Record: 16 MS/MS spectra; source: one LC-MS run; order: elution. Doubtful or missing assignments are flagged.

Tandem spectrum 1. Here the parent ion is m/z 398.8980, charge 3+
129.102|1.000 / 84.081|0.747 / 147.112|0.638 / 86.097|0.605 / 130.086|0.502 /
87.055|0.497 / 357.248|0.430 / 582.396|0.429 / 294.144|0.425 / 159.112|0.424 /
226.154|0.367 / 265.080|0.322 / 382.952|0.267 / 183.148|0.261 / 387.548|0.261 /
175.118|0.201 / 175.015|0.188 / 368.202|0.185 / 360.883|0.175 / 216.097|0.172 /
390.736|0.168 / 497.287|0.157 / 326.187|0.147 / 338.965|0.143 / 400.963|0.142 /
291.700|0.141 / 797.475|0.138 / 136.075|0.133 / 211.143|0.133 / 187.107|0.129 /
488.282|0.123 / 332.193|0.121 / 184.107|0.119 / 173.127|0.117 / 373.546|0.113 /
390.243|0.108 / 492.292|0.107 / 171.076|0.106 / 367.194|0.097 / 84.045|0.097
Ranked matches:
#1 NPSVNTPKPIK (secure, 99%)
PTMs: none | Taxon: Nitrospira moscoviensis
What each peak is:
ion	m/z
immonium K-NH3	84.081
immonium L/I	86.097
a1	87.055
y1-H2O	129.102
y1-NH3	130.086
y1	147.112
a2	184.107
y5²⁺	291.700
y3	357.248
y10³⁺	360.883
y7-H2O²⁺	390.243
y7-NH3²⁺	390.736
y9²⁺	492.292
y5	582.396
y7	797.475

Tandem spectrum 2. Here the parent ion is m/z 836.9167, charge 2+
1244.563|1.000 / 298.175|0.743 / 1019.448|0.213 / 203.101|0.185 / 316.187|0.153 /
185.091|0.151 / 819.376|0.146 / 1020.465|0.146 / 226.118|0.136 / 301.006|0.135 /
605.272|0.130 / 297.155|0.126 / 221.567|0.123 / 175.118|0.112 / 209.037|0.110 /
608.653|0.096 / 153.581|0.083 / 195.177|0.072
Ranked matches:
#1 TTILPQAEQNMEAAR (probable, 90%)
PTMs: none | Taxon: Nitrospira moscoviensis
What each peak is:
ion	m/z
y1	175.118
b2-H2O	185.091
b2	203.101
int(PQ)	226.118
int(PQA)	297.155
b3-H2O	298.175
b3	316.187
y7	819.376
y9	1019.448
y11	1244.563

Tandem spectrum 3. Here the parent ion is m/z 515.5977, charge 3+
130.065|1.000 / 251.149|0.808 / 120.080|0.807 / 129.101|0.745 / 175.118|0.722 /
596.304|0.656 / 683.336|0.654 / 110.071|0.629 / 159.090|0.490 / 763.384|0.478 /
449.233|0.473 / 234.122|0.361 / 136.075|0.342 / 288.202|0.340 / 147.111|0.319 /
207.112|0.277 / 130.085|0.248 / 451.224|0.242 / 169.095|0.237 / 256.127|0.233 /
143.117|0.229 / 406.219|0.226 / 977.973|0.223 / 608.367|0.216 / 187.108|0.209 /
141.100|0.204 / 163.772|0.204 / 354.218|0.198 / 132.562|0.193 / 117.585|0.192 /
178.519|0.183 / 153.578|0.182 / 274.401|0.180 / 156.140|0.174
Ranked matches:
#1 LHPASWAVSFSGSAK (probable, 90%)
PTMs: none | Taxon: Nitrospira moscoviensis
What each peak is:
ion	m/z
immonium H	110.071
immonium F	120.080
y1-H2O	129.101
y1-NH3	130.085
int(PA-CO)	141.100
y1	147.111
immonium W	159.090
int(PA)	169.095
int(VS)	187.108
b2	251.149
int(PAS)	256.127
y5	449.233
y6	596.304
y7	683.336
b7	763.384

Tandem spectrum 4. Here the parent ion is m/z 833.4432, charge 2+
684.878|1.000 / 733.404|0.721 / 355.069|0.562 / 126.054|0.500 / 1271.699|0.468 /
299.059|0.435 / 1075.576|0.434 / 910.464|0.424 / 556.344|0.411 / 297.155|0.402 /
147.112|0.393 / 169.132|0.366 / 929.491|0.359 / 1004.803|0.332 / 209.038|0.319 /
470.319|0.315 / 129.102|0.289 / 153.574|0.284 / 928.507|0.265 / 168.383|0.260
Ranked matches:
#1 EAPPPVFAATEPAQIK (probable, 90%)
PTMs: none | Taxon: Nitrospira moscoviensis
What each peak is:
ion	m/z
y1-H2O	129.102
y1	147.112
int(PAQ)	297.155
y5	556.344
y13²⁺	684.878
y14²⁺	733.404
y9	928.507
y10	1075.576
y12	1271.699

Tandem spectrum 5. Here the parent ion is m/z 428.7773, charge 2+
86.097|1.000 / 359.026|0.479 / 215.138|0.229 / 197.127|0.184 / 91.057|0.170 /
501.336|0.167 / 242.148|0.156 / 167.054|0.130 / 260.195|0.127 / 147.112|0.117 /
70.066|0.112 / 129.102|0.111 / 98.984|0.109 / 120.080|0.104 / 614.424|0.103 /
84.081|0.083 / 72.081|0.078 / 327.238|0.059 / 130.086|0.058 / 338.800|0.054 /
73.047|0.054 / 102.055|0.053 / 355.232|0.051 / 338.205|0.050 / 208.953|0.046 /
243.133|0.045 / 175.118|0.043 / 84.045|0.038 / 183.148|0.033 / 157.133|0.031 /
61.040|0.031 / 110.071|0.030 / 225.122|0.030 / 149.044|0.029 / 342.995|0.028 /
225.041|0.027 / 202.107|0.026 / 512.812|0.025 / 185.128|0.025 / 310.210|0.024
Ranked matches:
#1 ELLAGLLK (secure, 99%)
PTMs: none | Taxon: Nitrospira moscoviensis
What each peak is:
ion	m/z
immonium E-H2O	84.045
immonium K-NH3	84.081
immonium L/I	86.097
a1	102.055
y1-H2O	129.102
y1-NH3	130.086
y1	147.112
int(LA-CO)	157.133
int(LA)	185.128
a2	215.138
b2-H2O	225.122
int(LAG)	242.148
b2	243.133
y2	260.195
b3-H2O	338.205
int(LLAG)	355.232
y5	501.336
y6	614.424

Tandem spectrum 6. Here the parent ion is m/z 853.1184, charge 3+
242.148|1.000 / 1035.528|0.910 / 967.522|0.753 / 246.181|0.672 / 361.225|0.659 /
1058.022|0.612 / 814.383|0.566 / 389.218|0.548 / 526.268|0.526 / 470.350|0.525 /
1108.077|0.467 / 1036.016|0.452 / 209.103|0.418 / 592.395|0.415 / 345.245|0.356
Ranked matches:
#1 VAAFVHAILEANRNNYTDNVVVK (probable, 90%)
PTMs: none | Taxon: Nitrospira moscoviensis
What each peak is:
ion	m/z
int(HA)	209.103
b3	242.148
y2	246.181
y3	345.245
b4	389.218
y9²⁺	526.268
y18²⁺	1035.528

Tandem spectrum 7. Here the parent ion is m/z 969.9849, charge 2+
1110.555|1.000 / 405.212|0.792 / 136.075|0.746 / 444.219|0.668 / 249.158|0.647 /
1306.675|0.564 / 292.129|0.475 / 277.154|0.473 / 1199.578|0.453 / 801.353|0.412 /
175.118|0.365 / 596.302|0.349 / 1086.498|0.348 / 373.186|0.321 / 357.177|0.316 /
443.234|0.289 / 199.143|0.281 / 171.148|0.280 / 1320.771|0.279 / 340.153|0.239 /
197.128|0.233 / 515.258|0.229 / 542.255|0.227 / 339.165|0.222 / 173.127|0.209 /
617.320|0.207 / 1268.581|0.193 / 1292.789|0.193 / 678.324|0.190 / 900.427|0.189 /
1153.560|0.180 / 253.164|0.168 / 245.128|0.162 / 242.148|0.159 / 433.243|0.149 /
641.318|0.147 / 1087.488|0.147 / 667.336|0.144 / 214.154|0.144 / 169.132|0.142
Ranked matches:
#1 VVAADGQVLWVGNYYER (probable, 90%)
PTMs: none | Taxon: Nitrospira moscoviensis
What each peak is:
ion	m/z
immonium Y	136.075
a2	171.148
y1	175.118
b2	199.143
int(VAA)	242.148
int(VAAD)	357.177
b7	641.318
y6	801.353
y7	900.427
y8	1086.498
y9	1199.578

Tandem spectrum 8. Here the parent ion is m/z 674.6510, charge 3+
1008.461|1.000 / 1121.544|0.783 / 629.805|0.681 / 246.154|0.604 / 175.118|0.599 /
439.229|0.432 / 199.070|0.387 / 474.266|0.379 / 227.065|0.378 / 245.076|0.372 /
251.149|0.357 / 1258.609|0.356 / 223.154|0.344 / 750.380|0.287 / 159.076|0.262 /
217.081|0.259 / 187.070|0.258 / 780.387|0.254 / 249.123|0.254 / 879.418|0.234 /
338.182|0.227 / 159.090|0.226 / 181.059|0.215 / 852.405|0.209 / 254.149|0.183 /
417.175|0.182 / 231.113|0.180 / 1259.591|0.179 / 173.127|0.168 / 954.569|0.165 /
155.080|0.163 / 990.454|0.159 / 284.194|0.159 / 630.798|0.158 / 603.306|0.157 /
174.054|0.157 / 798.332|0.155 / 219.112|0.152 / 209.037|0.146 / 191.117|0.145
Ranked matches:
#1 EDAFTSIHIEEFEVEAR (secure, 99%)
PTMs: none | Taxon: Nitrospira moscoviensis
What each peak is:
ion	m/z
int(DA-CO)	159.076
y1	175.118
int(DA)	187.070
int(AF-CO)	191.117
a2	217.081
int(AF)	219.112
int(IH-CO)	223.154
b2-H2O	227.065
int(FT-H2O)	231.113
b2	245.076
y2	246.154
int(FT)	249.123
int(IH)	251.149
int(SIH)	338.182
int(TSIH)	439.229
y4	474.266
y5	603.306
y10²⁺	629.805
y6	750.380
y13²⁺	780.387
y7	879.418
y8-H2O	990.454
y8	1008.461
y9	1121.544
y10	1258.609

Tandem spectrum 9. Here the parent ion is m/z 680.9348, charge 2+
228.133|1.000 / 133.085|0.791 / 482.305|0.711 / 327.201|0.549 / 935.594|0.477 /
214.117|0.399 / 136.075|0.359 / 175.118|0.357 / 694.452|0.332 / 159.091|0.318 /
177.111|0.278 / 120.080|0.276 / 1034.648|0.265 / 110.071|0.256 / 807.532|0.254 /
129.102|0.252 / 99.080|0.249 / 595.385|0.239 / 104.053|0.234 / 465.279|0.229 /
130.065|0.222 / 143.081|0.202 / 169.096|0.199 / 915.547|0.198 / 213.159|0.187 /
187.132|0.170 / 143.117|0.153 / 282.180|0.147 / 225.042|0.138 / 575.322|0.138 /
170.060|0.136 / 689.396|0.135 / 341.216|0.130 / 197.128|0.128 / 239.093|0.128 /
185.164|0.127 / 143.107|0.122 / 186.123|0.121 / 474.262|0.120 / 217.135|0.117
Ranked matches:
#1 LNVVQIVIPPLR (secure, 99%)
PTMs: none | Taxon: Nitrospira moscoviensis
What each peak is:
ion	m/z
y1	175.118
b2	228.133
b3	327.201
int(VQI)	341.216
y4-NH3	465.279
y4	482.305
y5	595.385
y6	694.452
y7	807.532
y8	935.594
y9	1034.648

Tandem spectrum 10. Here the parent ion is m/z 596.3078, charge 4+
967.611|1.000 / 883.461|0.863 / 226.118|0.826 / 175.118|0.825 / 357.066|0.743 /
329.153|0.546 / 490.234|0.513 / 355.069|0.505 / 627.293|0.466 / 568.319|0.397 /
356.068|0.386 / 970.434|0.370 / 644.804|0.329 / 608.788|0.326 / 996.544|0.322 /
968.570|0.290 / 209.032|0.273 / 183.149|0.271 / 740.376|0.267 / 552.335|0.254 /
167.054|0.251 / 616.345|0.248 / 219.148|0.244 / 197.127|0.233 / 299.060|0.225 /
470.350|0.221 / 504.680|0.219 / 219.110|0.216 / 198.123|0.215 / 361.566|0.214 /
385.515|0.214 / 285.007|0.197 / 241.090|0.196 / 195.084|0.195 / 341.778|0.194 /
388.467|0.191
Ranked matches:
#1 IRVGIDDGGIVAFVDDLHNSNR (probable, 90%)
PTMs: none | Taxon: Nitrospira moscoviensis
What each peak is:
ion	m/z
y1	175.118
y4	490.234
y10²⁺	608.788
y5	627.293
y6	740.376
b9	883.461
y8	970.434
b10	996.544

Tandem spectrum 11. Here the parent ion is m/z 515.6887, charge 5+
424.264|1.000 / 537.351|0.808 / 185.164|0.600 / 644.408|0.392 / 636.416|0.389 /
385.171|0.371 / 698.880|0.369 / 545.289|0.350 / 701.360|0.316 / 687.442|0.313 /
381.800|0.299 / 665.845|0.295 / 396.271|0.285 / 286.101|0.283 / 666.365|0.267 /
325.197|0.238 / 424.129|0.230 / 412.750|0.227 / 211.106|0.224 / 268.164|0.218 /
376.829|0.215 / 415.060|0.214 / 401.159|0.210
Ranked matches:
#1 RPAVIVVQEWWGLTDHIKDIAK (probable, 90%)
PTMs: none | Taxon: Nitrospira moscoviensis
What each peak is:
ion	m/z
int(PAV)	268.164
b3	325.197
a4	396.271
y7²⁺	412.750
b4	424.264
b5	537.351
b6	636.416
y6	687.442
y12²⁺	698.880

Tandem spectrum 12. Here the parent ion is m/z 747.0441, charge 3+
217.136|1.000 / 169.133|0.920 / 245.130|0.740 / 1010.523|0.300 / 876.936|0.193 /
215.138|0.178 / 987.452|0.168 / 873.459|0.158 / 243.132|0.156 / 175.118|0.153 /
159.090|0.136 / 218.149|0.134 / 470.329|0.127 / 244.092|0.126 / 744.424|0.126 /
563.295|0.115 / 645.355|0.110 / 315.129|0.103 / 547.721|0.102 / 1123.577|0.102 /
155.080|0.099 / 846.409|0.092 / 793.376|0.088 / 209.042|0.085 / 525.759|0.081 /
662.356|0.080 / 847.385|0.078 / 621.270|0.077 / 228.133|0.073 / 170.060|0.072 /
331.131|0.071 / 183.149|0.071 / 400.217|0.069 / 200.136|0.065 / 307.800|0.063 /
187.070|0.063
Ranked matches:
#1 IMIEGEQDSLIHEVAENLAK (probable, 90%)
PTMs: none | Taxon: Nitrospira moscoviensis
What each peak is:
ion	m/z
int(EG)	187.070
y2-H2O	200.136
int(IE-CO)	215.138
a2	217.136
y2	218.149
int(NL)	228.133
int(IE)	243.132
int(QD)	244.092
b2	245.130
int(GEQ)	315.129
y6	645.355
y12²⁺	662.356
y7	744.424
y8	873.459
y16²⁺	876.936
y9	1010.523

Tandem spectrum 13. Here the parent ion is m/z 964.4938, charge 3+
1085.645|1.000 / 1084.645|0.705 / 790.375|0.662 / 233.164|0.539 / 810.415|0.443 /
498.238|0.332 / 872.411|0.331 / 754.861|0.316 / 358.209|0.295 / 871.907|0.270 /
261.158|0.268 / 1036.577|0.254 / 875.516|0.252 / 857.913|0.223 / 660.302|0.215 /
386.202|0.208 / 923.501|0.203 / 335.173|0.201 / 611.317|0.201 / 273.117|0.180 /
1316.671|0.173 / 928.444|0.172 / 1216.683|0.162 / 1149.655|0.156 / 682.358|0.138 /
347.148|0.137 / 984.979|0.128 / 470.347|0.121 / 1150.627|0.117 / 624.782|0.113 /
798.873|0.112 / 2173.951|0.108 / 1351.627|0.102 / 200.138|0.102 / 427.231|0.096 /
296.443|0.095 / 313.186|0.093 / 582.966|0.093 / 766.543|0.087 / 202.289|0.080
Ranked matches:
#1 FLTTAPRPEHQDDAYLLLGAALYGMK (probable, 90%)
PTMs: none | Taxon: Nitrospira moscoviensis
What each peak is:
ion	m/z
a2	233.164
b2	261.158
int(LGAA)	313.186
y3	335.173
y4	498.238
y5	611.317
y6	682.358
b13²⁺	754.861
b14²⁺	790.375
y8	810.415
b15²⁺	871.907
b15²⁺ iso1	872.411
y9	923.501
b16²⁺	928.444
b17²⁺	984.979
y10	1036.577
y11	1149.655

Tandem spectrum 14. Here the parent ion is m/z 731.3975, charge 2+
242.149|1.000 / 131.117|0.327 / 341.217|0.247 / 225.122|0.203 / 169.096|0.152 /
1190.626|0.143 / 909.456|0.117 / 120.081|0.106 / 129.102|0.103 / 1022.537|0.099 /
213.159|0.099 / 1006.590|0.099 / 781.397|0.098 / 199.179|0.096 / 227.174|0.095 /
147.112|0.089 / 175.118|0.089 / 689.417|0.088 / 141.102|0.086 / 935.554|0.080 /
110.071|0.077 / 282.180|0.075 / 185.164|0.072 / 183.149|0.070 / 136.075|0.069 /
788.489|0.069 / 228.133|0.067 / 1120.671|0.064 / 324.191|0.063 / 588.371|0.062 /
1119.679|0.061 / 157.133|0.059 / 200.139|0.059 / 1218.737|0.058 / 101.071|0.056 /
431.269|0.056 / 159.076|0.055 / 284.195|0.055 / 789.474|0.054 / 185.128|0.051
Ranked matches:
#1 TGLPALQMFLNTR (secure, 99%)
PTMs: none | Taxon: Nitrospira moscoviensis
What each peak is:
ion	m/z
immonium Q	101.071
immonium F	120.081
b2	159.076
y1	175.118
y6	781.397
y7	909.456
y8	1022.537
y10	1190.626
Likely also present: LQVLAFVTTQLVK (2+), giving y1 147.112, b2 242.149, b3 341.217, y5 588.371, y6 689.417, y8 935.554, y9 1006.590, y11 1218.737

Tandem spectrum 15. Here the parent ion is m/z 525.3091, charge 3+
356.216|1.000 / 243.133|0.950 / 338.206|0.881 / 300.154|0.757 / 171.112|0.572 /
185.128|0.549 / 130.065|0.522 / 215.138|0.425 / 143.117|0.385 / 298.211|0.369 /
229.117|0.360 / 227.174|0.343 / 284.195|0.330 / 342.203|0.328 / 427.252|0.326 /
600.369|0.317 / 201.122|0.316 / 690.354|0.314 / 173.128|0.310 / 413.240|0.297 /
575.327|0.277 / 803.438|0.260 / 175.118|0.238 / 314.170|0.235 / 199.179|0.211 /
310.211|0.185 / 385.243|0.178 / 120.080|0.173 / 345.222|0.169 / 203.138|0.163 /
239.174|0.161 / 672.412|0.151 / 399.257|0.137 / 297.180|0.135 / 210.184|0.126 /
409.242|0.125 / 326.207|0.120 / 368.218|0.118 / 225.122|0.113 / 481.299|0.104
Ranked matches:
#1 SLVFSLVDLPSVGIK (uncertain, 60%)
What each peak is:
ion	m/z
immonium F	120.080
a2	173.128
b2	201.122
y4-NH3	399.257
y6	600.369

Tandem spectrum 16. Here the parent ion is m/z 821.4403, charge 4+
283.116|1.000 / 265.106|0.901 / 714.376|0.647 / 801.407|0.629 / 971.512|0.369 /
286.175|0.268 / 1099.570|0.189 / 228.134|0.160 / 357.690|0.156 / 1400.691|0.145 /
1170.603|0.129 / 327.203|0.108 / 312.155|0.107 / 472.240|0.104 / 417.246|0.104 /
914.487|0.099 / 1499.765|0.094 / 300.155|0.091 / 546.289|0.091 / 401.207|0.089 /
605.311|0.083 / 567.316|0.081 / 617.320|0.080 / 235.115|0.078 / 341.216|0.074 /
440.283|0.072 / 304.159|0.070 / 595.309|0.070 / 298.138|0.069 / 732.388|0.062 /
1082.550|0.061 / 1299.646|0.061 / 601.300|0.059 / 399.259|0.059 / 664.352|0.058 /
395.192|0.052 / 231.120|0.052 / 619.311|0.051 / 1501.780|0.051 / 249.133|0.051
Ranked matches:
#1 TIAIDAFPDVTTVLVQVVTEAQGLSPAEIER (secure, 99%)
PTMs: none | Taxon: Nitrospira moscoviensis
What each peak is:
ion	m/z
int(VQ)	228.134
b3	286.175
int(PAE)	298.138
int(AID)	300.155
y2	304.159
int(PDV)	312.155
int(VQV)	327.203
int(LVQ)	341.216
y6²⁺	357.690
b4	399.259
y7²⁺	401.207
y3	417.246
int(VLVQ)	440.283
y4	546.289
b6-H2O	567.316
y5	617.320
y6	714.376
b7	732.388
y7	801.407
y8	914.487
y9	971.512
y10-NH3	1082.550
y10	1099.570
y11	1170.603
y12	1299.646
y13	1400.691
y14	1499.765

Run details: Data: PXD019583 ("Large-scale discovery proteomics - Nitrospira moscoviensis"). Source species: Nitrospira moscoviensis. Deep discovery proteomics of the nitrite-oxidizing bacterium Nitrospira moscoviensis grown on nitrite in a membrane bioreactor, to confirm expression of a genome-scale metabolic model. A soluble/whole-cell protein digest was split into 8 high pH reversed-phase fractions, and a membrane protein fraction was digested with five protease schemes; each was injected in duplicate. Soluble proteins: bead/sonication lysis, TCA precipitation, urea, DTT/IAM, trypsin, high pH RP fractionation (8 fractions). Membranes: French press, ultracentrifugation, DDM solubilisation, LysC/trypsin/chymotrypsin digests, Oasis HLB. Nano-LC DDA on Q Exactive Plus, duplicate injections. Sample conditions: run type: fraction series; strain: M-1; genome: NZ_CP011801.1; material: cells; medium: NOB mineral salts medium with nitrite; setting: membrane bioreactor, steady state; extract: soluble protein fraction, high pH reversed-phase fractionated; fraction: high pH fraction 8. Proteolysis: trypsin.